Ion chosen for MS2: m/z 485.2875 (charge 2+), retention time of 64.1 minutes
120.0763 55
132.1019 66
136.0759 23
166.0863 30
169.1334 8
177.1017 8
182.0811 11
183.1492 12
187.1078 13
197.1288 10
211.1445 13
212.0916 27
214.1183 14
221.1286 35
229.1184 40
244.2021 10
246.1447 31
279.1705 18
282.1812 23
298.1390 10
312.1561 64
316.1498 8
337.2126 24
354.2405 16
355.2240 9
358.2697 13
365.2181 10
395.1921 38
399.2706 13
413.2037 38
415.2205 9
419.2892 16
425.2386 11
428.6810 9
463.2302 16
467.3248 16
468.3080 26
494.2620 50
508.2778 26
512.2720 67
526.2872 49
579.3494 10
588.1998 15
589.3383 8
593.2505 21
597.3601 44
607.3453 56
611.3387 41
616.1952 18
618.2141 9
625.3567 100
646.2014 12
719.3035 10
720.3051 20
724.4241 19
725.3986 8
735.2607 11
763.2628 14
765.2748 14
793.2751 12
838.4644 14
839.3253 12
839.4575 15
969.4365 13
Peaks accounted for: [(132.1019, "y1+"), (183.1492, "a2+"), (211.1445, "b2+"), (229.1184, "y2-NH3+"), (246.1447, "y2+"), (298.1390, "internal VDT-H2O"), (312.1561, "internal PVD"), (316.1498, "internal VDT"), (413.2037, "internal PVDT"), (415.2205, "internal VDTV"), (425.2386, "b4+"), (508.2778, "b5-H2O+"), (512.2720, "internal PVDTV"), (526.2872, "b5+"), (597.3601, "a6+"), (607.3453, "b6-H2O+"), (611.3387, "internal PVDTVV"), (625.3567, "b6+"), (724.4241, "b7+"), (838.4644, "b8+"), (839.4575, "y8-NH3+")]
Interpretation: IPVDTVVNL - 0.99
PTMs: none; Calculated monoisotopic mass: 968.5542 Da; Precursor mass error: +6.4 ppm; Species: Homo sapiens; Neutral mass: 968.560 Da

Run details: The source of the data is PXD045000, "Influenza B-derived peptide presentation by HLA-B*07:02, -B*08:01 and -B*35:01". The sample was taken from Homo sapiens. Sample conditions: strain: C1R.B*35:01; material: B-lymphoblastoid cells; genotype: transfected with HLA-B*35:01; treatment: uninfected; extract: HLA class I peptides immunopurified with W6/32 antibody; fraction: pool 3. No protease step here; the peptides were measured undigested. The instrument in this experiment was Q Exactive.